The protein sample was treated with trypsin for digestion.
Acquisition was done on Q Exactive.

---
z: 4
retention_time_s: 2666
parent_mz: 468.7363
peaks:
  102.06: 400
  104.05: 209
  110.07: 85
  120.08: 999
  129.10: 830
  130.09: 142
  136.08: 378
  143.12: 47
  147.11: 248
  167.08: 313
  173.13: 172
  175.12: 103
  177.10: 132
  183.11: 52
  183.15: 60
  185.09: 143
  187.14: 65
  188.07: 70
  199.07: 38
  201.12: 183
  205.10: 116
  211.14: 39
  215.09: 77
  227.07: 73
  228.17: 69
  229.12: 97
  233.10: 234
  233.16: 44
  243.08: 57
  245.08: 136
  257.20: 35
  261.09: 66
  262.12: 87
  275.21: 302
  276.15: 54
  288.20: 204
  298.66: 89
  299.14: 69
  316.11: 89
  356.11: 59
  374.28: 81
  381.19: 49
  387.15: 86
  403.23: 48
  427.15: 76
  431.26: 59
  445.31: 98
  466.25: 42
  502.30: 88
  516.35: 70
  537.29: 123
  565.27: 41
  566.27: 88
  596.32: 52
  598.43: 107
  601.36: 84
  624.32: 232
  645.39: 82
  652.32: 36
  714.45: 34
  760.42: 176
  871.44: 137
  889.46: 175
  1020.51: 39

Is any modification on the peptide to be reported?
Modifications to report: none.

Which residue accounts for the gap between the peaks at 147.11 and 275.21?
The spacing of 128.10 matches lysine (K), whose residue mass is 128.09.

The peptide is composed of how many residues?
The peptide is 17 residues long.

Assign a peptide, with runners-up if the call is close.
SKGFGFVEMEDEAAVKK
Match probability: 0.99
Other candidates: none

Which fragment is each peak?
imm. E (102.06); imm. M (104.05); imm. F (120.08); y1-H2O (129.10); y1-NH3 (130.09); y1 (147.11); y2-H2O (257.20); int(GFG) (262.12); y2 (275.21); int(DEA) (316.11); y3 (374.28); int(DEAA) (387.15); y4 (445.31); y5 (516.35); y10-H2O(2+) (566.27); a6 (596.32); b6 (624.32); y6 (645.39); y7 (760.42); y8 (889.46); y9 (1020.51)

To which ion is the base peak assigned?
m/z 120.08 corresponds to imm. F, i.e. the immonium ion of phenylalanine.

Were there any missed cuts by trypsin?
Cleavage was missed after K2 and K16, for a total of 2.

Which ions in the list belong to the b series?
b6.

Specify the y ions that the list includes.
y1, y2, y3, y4, y5, y6, y7, y8 and y9.